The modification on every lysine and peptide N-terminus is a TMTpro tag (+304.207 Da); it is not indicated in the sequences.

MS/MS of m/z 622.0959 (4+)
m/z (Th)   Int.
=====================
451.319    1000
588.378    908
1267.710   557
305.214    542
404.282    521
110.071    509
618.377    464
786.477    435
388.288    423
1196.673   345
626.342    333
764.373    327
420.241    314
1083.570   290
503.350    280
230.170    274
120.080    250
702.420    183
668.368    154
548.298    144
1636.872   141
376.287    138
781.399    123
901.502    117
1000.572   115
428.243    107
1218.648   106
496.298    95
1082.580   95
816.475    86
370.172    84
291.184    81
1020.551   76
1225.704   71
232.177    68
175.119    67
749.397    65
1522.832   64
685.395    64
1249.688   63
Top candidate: DQTDKAPTGNFNHK
Confidence: confident
Chemical formula: C90[13C]21H176N24[15N]6O33
Calculated monoisotopic mass: 2484.3543 Da
Share of listed intensity explained: 56%
Cleavages seen: 11 of 13
Protein match: Leiomodin-3 (Lmod3, E9QA62)
Residues: 56-69
Precursor neutral mass: 2484.354 Da
Annotated peaks:
ion	m/z
H immonium	110.07
F immonium	120.08
whole tag	305.21
int PTGN	370.17
b1	420.24
y1	451.32
b2	548.30
y2	588.38
y3-NH3	685.40
y3	702.42
b4	764.37
y6	1020.55
b5	1196.67
y8	1218.65
b6	1267.71
b9	1522.83
b10	1636.87

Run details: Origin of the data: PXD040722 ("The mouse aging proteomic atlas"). Sample species: Mus musculus. Experimental condition: strain: C57BL/6J; genotype: wild type; mixed in run: ages 6, 15, 24 and 30 months. Proteins were digested with trypsin. Acquisition was done on Orbitrap Fusion Lumos.